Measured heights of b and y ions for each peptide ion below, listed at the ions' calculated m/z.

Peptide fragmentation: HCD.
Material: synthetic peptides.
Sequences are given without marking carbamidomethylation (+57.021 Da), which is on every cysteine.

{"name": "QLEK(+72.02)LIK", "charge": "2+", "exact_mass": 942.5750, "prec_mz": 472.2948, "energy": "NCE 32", "msms": [[147.113, 100, "y1"], [242.150, 5, "b2"], [260.197, 55, "y2"], [287.202, 1, "y4++"], [351.723, 1, "y5++"], [371.193, 15, "b3"], [373.281, 31, "y3"], [408.265, 2, "y6++"], [571.309, 2, "b4"], [573.397, 33, "y4"], [684.393, 1, "b5"], [702.440, 55, "y5"], [797.477, 4, "b6"], [815.524, 7, "y6"]]}

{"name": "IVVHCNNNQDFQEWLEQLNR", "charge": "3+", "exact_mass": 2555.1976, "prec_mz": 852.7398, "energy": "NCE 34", "msms": [[175.119, 26, "y1"], [213.160, 22, "b2"], [289.162, 23, "y2"], [312.228, 2, "b3"], [402.246, 24, "y3"], [449.287, 14, "b4"], [476.227, 8, "b8++"], [479.759, 2, "y7++"], [530.305, 46, "y4"], [540.256, 11, "b9++"], [597.770, 21, "b10++"], [609.318, 7, "b5"], [659.347, 100, "y5"], [671.304, 3, "b11++"], [723.361, 12, "b6"], [772.431, 90, "y6"], [799.854, 7, "b13++"], [837.404, 19, "b7"], [892.894, 5, "b14++"], [951.447, 19, "b8"], [958.510, 95, "y7"], [1079.505, 17, "b9"], [1087.553, 77, "y8"], [1194.532, 48, "b10"], [1215.612, 35, "y9"], [1341.600, 20, "b11"], [1362.680, 14, "y10"], [1469.659, 8, "b12"], [1477.707, 13, "y11"], [1598.702, 11, "b13"]]}

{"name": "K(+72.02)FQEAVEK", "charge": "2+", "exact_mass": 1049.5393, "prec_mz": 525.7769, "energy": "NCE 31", "msms": [[147.113, 100, "y1"], [276.155, 29, "y2"], [288.155, 62, "y5++"], [348.192, 17, "b2"], [352.185, 17, "y6++"], [388.203, 10, "b6++"], [446.261, 13, "y4"], [476.250, 45, "b3"], [575.304, 14, "y5"], [703.362, 49, "y6"], [775.398, 13, "b6"], [850.430, 42, "y7"]]}

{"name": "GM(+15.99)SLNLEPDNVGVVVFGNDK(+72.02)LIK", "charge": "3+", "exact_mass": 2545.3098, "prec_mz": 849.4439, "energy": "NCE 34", "msms": [[147.113, 19, "y1"], [205.064, 15, "b2"], [260.197, 5, "y2"], [292.096, 12, "b3"], [373.281, 14, "y3"], [503.782, 5, "y8++"], [519.223, 6, "b5"], [573.397, 17, "y4"], [632.307, 15, "b6"], [688.424, 9, "y5"], [761.350, 25, "b7"], [802.467, 14, "y6"], [859.488, 94, "y7"], [1006.557, 100, "y8"], [1087.472, 12, "b10"], [1105.625, 60, "y9"], [1204.694, 36, "y10"], [1243.562, 24, "b12"], [1342.631, 14, "b13"], [1360.783, 18, "y12"]]}

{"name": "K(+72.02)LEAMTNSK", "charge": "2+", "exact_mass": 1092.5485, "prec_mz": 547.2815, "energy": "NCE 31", "msms": [[147.113, 13, "y1"], [234.145, 18, "y2"], [314.207, 32, "b2"], [323.167, 1, "b5++"], [348.188, 22, "y3"], [390.681, 2, "y7++"], [443.250, 26, "b3"], [447.223, 1, "y8++"], [449.235, 23, "y4"], [474.229, 2, "b8++"], [514.287, 3, "b4"], [580.276, 20, "y5"], [645.328, 1, "b5"], [651.313, 44, "y6"], [780.356, 100, "y7"], [893.440, 47, "y8"]]}

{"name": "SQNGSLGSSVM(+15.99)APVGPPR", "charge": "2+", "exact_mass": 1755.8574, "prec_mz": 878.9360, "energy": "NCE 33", "msms": [[175.119, 61, "y1"], [216.098, 59, "b2"], [330.141, 8, "b3"], [369.224, 17, "y3"], [426.246, 48, "y4"], [474.194, 7, "b5"], [622.367, 64, "y6"], [693.404, 29, "y7"], [840.440, 38, "y8"], [939.508, 17, "y9"], [1026.540, 22, "y10"], [1113.572, 34, "y11"], [1170.594, 100, "y12"], [1283.678, 32, "y13"], [1370.710, 14, "y14"], [1427.731, 12, "y15"], [1541.774, 11, "y16"]]}

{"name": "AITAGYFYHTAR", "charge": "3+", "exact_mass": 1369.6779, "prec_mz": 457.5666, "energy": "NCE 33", "msms": [[175.119, 60, "y1"], [185.128, 58, "b2"], [242.635, 18, "y4++"], [246.156, 12, "y2"], [286.176, 9, "b3"], [324.167, 11, "y5++"], [347.204, 40, "y3"], [357.213, 73, "b4"], [397.701, 19, "y6++"], [479.233, 13, "y7++"], [484.263, 75, "y4"], [507.743, 23, "y8++"], [543.262, 14, "y9++"], [593.786, 5, "y10++"], [647.326, 100, "y5"], [794.394, 98, "y6"], [957.458, 17, "y7"], [1014.479, 71, "y8"], [1085.516, 8, "y9"]]}

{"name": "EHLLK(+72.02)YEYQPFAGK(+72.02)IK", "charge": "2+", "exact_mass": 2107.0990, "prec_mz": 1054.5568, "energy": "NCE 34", "msms": [[147.113, 9, "y1"], [260.197, 8, "y2"], [267.109, 85, "b2"], [380.193, 100, "b3"], [460.313, 10, "y3"], [493.277, 19, "b4"], [517.334, 22, "y4"], [588.372, 12, "y5"], [693.393, 13, "b5"], [832.493, 72, "y7"], [856.456, 10, "b6"], [985.499, 9, "b7"], [1148.562, 7, "b8"], [1252.657, 8, "y10"], [1415.721, 21, "y11"], [1615.837, 10, "y12"]]}

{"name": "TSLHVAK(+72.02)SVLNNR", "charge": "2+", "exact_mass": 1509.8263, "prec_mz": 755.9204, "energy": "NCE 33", "msms": [[175.119, 15, "y1"], [189.087, 4, "b2"], [289.162, 4, "y2"], [403.205, 6, "y3"], [439.230, 44, "b4"], [516.289, 8, "y4"], [538.298, 20, "b5"], [605.339, 26, "y10++"], [609.336, 7, "b6"], [615.357, 6, "y5"], [661.881, 5, "y11++"], [702.389, 28, "y6"], [705.397, 3, "y12++"], [809.452, 6, "b7"], [896.484, 2, "b8"], [902.505, 30, "y7"], [973.543, 100, "y8"], [1072.611, 66, "y9"], [1209.670, 19, "y10"]]}

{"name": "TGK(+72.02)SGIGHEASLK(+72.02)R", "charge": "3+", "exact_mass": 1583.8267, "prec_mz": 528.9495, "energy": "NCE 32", "msms": [[159.076, 25, "b2"], [175.119, 54, "y1"], [359.193, 24, "b3"], [388.219, 2, "y6++"], [405.709, 4, "b8++"], [446.225, 4, "b4"], [456.749, 27, "y7++"], [485.259, 23, "y8++"], [503.246, 5, "b5"], [541.801, 3, "y9++"], [570.312, 27, "y10++"], [575.351, 20, "y4"], [605.807, 3, "b12++"], [613.828, 100, "y11++"], [616.330, 7, "b6"], [646.388, 30, "y5"], [713.886, 13, "y12++"], [742.397, 34, "y13++"], [775.431, 31, "y6"], [810.410, 1, "b8"], [912.490, 6, "y7"], [939.453, 1, "b9"], [969.511, 19, "y8"], [1082.595, 1, "y9"], [1139.617, 3, "y10"], [1226.649, 2, "y11"]]}

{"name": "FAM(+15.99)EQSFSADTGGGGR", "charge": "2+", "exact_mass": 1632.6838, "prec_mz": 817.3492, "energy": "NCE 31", "msms": [[175.119, 100, "y1"], [219.113, 20, "b2"], [232.140, 51, "y2"], [289.162, 9, "y3"], [346.183, 1, "y4"], [366.148, 40, "b3"], [389.178, 15, "y9++"], [403.205, 33, "y5"], [495.191, 20, "b4"], [504.252, 31, "y6"], [570.257, 15, "y12++"], [619.279, 25, "y7"], [623.249, 6, "b5"], [690.317, 15, "y8"], [710.281, 13, "b6"], [777.349, 65, "y9"], [924.417, 37, "y10"], [944.382, 4, "b8"], [1011.449, 64, "y11"], [1139.508, 40, "y12"], [1268.550, 5, "y13"]]}

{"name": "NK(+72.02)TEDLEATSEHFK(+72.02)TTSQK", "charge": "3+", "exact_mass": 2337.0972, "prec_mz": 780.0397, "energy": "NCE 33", "msms": [[147.113, 19, "y1"], [181.605, 10, "y3++"], [275.171, 13, "y2"], [315.166, 100, "b2"], [362.203, 21, "y3"], [416.214, 13, "b3"], [463.251, 16, "y4"], [524.775, 12, "y8++"], [545.257, 2, "b4"], [564.299, 23, "y5"], [632.812, 9, "y10++"], [660.284, 5, "b5"], [683.336, 10, "y11++"], [718.854, 26, "y12++"], [764.415, 20, "y6"], [783.376, 23, "y13++"], [839.918, 18, "y14++"], [897.431, 21, "y15++"], [911.483, 33, "y7"], [961.953, 24, "y16++"], [1012.476, 42, "y17++"], [1048.542, 28, "y8"], [1177.585, 14, "y9"], [1264.617, 34, "y10"], [1365.664, 26, "y11"], [1436.702, 26, "y12"], [1565.744, 11, "y13"]]}

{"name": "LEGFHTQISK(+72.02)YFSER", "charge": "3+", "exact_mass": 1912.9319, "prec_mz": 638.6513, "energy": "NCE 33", "msms": [[175.119, 96, "y1"], [243.134, 19, "b2"], [304.162, 10, "y2"], [391.194, 28, "y3"], [538.262, 64, "y4"], [685.330, 13, "b6"], [701.325, 100, "y5"], [813.389, 32, "b7"], [836.410, 17, "y13++"], [901.441, 29, "y6"], [988.473, 60, "y7"], [1101.557, 23, "y8"], [1229.616, 15, "y9"]]}

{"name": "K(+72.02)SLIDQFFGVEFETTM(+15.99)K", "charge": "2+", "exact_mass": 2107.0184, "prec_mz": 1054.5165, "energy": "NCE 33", "msms": [[147.113, 14, "y1"], [288.155, 54, "b2"], [294.148, 11, "y2"], [395.196, 9, "y3"], [401.239, 100, "b3"], [496.244, 24, "y4"], [514.324, 7, "b4"], [625.286, 10, "y5"], [629.350, 9, "b5"], [757.409, 9, "b6"], [772.355, 12, "y6"], [901.397, 15, "y7"], [1000.466, 4, "y8"], [1057.487, 26, "y9"], [1204.555, 16, "y10"], [1351.624, 11, "y11"], [1594.709, 12, "y13"]]}